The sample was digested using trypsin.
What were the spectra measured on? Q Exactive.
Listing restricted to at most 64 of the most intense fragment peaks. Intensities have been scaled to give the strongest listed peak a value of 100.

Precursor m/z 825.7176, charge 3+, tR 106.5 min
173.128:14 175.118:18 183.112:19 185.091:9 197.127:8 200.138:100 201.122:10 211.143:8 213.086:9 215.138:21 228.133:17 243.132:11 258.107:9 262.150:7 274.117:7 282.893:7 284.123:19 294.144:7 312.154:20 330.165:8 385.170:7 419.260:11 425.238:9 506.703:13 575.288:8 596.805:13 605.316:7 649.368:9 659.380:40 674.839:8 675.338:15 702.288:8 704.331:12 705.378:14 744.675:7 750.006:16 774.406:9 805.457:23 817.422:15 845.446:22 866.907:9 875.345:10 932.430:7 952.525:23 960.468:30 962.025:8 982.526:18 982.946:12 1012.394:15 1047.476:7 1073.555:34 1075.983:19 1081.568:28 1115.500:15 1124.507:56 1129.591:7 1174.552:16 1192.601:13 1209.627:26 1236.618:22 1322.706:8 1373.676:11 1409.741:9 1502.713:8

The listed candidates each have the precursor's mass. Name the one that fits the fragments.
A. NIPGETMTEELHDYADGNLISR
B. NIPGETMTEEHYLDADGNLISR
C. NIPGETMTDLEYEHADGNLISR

Answer: B, NIPGETMTEEHYLDADGNLISR. b and y ions with a match: 14 for A, 17 for B and 13 for C.

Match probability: 0.99
Matched peaks: a_2 (200.138), y_20++ (1124.507), y_6 (659.380), y_10 (1073.555), y_9 (960.468), y_8 (845.446), y_11 (1236.618), y_19++ (1075.983), internal-PGE (284.123), internal-IS-H2O (183.112), y_1 (175.118), b_2 (228.133), y_20+++ (750.006), y_20-H2O++ (1115.500), internal-IS-CO (173.128), y_17++ (982.946), y_12 (1373.676), internal-IS (201.122), y_15++ (866.907), y_7 (774.406), internal-IP (211.143), y_13 (1502.713), y_16++ (932.430), internal-PGET (385.170), y_2 (262.150), y_18++ (1047.476)